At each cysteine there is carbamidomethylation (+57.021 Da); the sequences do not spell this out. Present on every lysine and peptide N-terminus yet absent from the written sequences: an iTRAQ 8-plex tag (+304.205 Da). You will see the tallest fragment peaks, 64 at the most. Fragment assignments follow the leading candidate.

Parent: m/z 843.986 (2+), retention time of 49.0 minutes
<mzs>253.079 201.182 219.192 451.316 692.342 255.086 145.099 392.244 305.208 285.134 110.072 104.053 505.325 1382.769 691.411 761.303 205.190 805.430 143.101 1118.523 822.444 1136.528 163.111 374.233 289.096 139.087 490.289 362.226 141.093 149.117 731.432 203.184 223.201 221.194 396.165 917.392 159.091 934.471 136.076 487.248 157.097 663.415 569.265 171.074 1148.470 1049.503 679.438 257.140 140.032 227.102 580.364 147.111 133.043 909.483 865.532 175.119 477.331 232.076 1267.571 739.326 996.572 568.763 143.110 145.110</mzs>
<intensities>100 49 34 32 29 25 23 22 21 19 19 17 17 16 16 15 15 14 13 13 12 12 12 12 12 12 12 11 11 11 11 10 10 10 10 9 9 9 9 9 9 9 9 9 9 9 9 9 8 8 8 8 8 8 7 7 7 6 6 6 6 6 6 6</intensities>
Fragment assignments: 451.316 is y1+, 580.364 is y2+, 679.438 is y3+, 865.532 is y5+, 996.572 is y6+, 392.244 is b1+, 505.325 is b2+, 691.411 is b3+, 822.444 is b4+, 909.483 is b5+, 477.331 is a2+, 663.415 is a3+, 104.053 is Imm-M, 159.091 is Imm-W
Top hit: SLWMSVVEK
Match probability: 99%
Monoisotopic mass: 1685.9636 Da | Intensity explained: 20% | Cleavages seen: 8 of 8 | Protein's organism: Penaeus vannamei | Precursor neutral mass: 1685.957 Da | Stretches of unproven order: none

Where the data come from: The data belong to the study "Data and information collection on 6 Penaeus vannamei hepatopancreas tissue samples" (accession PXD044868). Derived from Penaeus vannamei. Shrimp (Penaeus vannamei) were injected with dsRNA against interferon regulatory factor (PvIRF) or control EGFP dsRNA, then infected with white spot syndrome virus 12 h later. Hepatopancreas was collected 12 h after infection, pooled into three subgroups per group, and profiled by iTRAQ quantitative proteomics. The sample: material: hepatopancreas; treatment: white spot syndrome virus infection; time: 12 h post infection. Protease: trypsin. Mass spectrometer used: Q Exactive HF.